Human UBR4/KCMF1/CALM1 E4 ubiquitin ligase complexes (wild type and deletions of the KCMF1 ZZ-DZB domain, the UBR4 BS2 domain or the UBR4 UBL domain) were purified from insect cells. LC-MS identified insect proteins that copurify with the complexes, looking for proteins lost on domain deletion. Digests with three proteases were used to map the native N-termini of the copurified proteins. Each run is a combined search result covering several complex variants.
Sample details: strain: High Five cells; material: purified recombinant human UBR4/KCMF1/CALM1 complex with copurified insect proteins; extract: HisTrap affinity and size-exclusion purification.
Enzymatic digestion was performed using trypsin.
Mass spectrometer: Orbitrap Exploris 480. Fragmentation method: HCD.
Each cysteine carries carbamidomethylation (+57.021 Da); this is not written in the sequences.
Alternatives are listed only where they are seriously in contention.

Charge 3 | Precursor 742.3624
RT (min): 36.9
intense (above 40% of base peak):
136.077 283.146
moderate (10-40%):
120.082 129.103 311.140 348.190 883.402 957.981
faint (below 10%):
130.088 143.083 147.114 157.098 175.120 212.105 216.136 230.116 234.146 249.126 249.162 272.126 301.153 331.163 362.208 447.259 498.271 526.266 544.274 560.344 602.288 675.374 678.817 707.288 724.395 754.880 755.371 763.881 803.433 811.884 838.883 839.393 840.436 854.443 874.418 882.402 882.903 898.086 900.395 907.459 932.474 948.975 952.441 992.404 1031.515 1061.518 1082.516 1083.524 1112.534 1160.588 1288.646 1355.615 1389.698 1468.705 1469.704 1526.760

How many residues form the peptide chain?
Residue count: 19.

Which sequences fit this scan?
YFTSTVHTQVEEQDLVNSK
Confidence: high, 99%
Next best: none found

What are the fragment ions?
  136.077 imm Y
  283.146 a2
  120.082 imm F
  348.190 y3
  129.103 y1-H2O
  957.981 y17 2+
  311.140 b2
  447.259 y4
  234.146 y2
  763.881 y13 2+
  755.371 y13-NH3 2+
  1389.698 y12
  560.344 y5
  1061.518 y9
  1160.588 y10
  1526.760 y13
  675.374 y6
  803.433 y7
  932.474 y8
  907.459 y16 2+
  147.114 y1
  948.975 y17-H2O 2+
  301.153 internal VNS
  1288.646 y11
  249.126 internal FT
  331.163 y3-NH3
  212.105 internal TQ-H2O
  216.136 y2-H2O
  1031.515 y18 2+
  230.116 internal TQ
  130.088 y1-NH3
  754.880 y13-H2O 2+

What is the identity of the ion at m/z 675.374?
Ion y6 is the peak at m/z 675.374: the last 6 residues (DLVNSK), charge 1+.

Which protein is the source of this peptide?
Serine/arginine repetitive matrix protein 1-like (LOC113503657, A0A7E5WMZ1), residues 605 to 623.